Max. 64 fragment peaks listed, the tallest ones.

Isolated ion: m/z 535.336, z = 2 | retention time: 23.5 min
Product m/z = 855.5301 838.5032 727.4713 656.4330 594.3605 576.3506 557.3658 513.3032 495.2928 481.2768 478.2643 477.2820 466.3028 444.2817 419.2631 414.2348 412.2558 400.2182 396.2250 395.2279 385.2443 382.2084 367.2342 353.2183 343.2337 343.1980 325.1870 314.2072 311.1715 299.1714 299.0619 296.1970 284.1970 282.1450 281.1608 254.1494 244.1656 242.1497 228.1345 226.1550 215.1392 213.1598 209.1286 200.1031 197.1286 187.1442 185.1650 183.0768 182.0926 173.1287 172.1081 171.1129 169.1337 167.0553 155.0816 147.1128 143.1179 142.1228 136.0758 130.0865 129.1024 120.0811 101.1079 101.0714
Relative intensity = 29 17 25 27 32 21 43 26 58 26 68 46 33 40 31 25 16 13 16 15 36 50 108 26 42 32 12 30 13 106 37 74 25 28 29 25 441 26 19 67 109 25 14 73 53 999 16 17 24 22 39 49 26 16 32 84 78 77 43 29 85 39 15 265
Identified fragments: 187.1442 [a2+] | 244.1656 [y2+] | 101.0714 [imm(Q)] | 215.1392 [b2+] | 299.1714 [internal-QAV] | 129.1024 [y1-H2O+] | 147.1128 [y1+] | 143.1179 [internal-AV-CO] | 296.1970 [internal-VLT-H2O] | 200.1031 [internal-QA] | 226.1550 [y2-H2O+] | 495.2928 [b5-H2O+] | 197.1286 [b2-H2O+] | 171.1129 [internal-AV] | 557.3658 [y5+] | 343.2337 [y3+] | 444.2817 [y4+] | 172.1081 [internal-QA-CO] | 385.2443 [internal-AVLT] | 343.1980 [b3+] | 419.2631 [y8-H2O++] | 314.2072 [internal-VLT] | 855.5301 [y8+] | 130.0865 [y1-NH3+] | 656.4330 [y6+] | 242.1497 [internal-IQ] | 513.3032 [b5+] | 284.1970 [internal-AVL] | 727.4713 [y7+] | 414.2348 [b4+] | 213.1598 [internal-VL] | 838.5032 [y8-NH3+] | 185.1650 [internal-VL-CO] | 396.2250 [b4-H2O+] | 412.2558 [internal-IQAV] | 101.1079 [imm(K)] | 325.1870 [b3-H2O+]
Match: TIQAVLTVPK, 99%
Mods: none; Chemical formula: C49H88N12O14; Cleavages seen: 8 of 9; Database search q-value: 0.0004; Source protein: Pigment epithelium-derived factor (Serpinf1, P97298); Residues: 306-315; Neutral mass: 1068.657 Da; Order not fixed by the main ion series: T1-I2

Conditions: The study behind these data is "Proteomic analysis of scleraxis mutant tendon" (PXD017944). Species: Mus musculus. Experimental condition: material: plantaris tendon; genotype: wild type; treatment: mechanical overload; time: 14 days overload; extract: 4 M guanidine-HCl soluble fraction. Proteolysis was carried out with trypsin. Spectra were acquired on Q Exactive.